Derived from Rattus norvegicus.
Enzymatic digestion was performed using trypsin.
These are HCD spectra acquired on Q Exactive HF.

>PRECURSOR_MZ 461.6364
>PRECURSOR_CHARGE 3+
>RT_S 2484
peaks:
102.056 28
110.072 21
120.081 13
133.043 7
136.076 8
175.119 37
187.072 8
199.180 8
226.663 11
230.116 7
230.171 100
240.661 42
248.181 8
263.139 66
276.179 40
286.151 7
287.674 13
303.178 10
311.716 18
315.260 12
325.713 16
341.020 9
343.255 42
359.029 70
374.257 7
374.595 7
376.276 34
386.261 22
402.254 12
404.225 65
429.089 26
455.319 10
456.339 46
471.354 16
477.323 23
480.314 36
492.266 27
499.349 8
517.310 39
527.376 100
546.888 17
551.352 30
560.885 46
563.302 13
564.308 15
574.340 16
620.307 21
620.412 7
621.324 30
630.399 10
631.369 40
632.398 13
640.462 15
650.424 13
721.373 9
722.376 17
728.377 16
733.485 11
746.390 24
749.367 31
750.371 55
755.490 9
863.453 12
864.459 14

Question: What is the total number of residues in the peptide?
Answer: Residue count: 8.

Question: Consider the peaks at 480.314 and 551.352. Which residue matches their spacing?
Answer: The separation is 71.038, consistent with alanine (A) at residue mass 71.037.

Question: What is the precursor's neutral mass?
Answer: A neutral mass of 1381.887 Da follows from (m/z − 1.00728) × 3.

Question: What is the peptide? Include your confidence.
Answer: [+229.1629]-LHAVLK[+229.1629]PF, 90%

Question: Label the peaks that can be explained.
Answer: 230.171 (whole tag) | 263.139 (y2) | 560.885 (b6^2) | 343.255 (b1) | 240.661 (b2^2) | 276.179 (b3^2) | 480.314 (b2) | 551.352 (b3) | 110.072 (Imm-H) | 325.713 (b4^2) | 650.424 (b4) | 120.081 (Imm-F) | 315.260 (a1) | 733.485 (y4)

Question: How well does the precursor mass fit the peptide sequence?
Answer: m/z (calc) = 461.6357; error = +1.6 ppm.

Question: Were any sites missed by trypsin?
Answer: No, none.

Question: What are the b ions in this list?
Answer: b1, b2, b3, b4 and b6.